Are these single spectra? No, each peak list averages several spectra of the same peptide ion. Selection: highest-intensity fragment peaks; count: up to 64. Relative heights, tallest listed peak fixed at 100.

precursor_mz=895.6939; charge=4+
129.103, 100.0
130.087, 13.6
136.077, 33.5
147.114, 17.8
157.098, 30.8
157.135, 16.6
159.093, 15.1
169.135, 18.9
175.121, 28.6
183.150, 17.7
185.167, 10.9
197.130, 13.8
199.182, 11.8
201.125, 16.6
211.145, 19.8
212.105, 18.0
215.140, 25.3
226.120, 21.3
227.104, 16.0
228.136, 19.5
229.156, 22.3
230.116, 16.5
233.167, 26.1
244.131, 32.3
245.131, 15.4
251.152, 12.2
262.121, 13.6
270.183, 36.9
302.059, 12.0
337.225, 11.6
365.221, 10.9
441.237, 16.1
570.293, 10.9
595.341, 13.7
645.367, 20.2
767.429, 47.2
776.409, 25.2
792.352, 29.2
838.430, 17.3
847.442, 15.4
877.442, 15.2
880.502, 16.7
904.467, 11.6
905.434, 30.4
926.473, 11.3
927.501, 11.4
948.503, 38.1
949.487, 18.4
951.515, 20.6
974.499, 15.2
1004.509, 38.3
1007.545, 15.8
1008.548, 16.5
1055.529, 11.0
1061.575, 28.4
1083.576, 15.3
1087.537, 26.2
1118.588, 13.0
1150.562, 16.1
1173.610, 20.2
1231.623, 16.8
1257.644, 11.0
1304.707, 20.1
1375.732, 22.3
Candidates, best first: {"GVLFNSGEFN[Deamidated]GLDHEAAFNAIADKLTAMGVGERK": 0.70, "GVLFN[Deamidated]SGEFNGLDHEAAFNAIADKLTAMGVGERK": 0.15}
Source protein: Leucine--tRNA ligase (leuS, P07813) | Protein's organism: Escherichia coli
Ions assigned for the first candidate: 129.103 a_2; 948.503 y_9; 270.183 b_3; 157.098 b_2; 1061.575 y_10; 776.409 y_7; 1375.732 y_13; 645.367 y_6; 1304.707 y_12; 147.114 y_1; 847.442 y_8; 595.341 y_11^2; 130.087 y_1-NH3; 1257.644 y_24^2

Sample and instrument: The sample originates from Escherichia coli. The fragmentation method was HCD.